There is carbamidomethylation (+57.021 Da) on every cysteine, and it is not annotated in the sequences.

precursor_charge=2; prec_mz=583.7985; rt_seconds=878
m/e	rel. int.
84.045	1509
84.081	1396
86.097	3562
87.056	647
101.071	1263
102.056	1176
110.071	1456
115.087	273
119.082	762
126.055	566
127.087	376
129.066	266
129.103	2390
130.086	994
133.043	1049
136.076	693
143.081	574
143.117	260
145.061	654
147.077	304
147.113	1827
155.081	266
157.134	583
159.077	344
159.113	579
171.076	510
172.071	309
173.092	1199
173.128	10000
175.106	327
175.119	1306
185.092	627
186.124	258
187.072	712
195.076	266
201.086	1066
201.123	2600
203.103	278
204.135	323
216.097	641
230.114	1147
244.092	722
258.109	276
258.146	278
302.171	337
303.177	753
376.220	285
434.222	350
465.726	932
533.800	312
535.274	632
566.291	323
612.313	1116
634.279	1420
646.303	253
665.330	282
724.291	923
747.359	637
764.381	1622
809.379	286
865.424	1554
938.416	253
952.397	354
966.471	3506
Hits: {"SITTTQTTADK": 0.99}
Modifications: none | Theoretical neutral mass: 1165.5826 Da | Share of listed intensity explained: 63% | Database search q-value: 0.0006 | Protein: Bip (GL50803_0017121, A0A644F4P9) | Residues: 574-584 | Measured neutral mass: 1165.582 Da | Order taken from the database: S1-I2, T5-Q6, T8-D10
Fragment annotation:
m/z 84.045: imm(Q-NH3)
m/z 84.081: imm(K-NH3)
m/z 86.097: imm(L/I)
m/z 101.071: imm(Q)
m/z 129.103: y1-H2O
m/z 130.086: y1-NH3
m/z 147.113: y1
m/z 155.081: TA-H2O internal
m/z 159.077: AD-CO internal
m/z 173.092: TA internal
m/z 173.128: a2
m/z 175.106: TT-CO internal
m/z 185.092: TT-H2O internal
m/z 187.072: AD internal
m/z 201.123: b2
m/z 203.103: TT internal
m/z 230.114: TQ internal
m/z 302.171: b3
m/z 434.222: y4
m/z 535.274: y5
m/z 646.303: y6-NH3
m/z 747.359: y7-NH3
m/z 764.381: y7
m/z 865.424: y8
m/z 966.471: y9

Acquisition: In terms of species, the sample is from Giardia lamblia ATCC 50803. Conditions of this sample: material: trophozoite cells; medium: TYI-S-33; strain: WB-C6; genotype: parental, metronidazole sensitive. Protease used: trypsin. Instrument: Q Exactive Plus; fragmentation: HCD.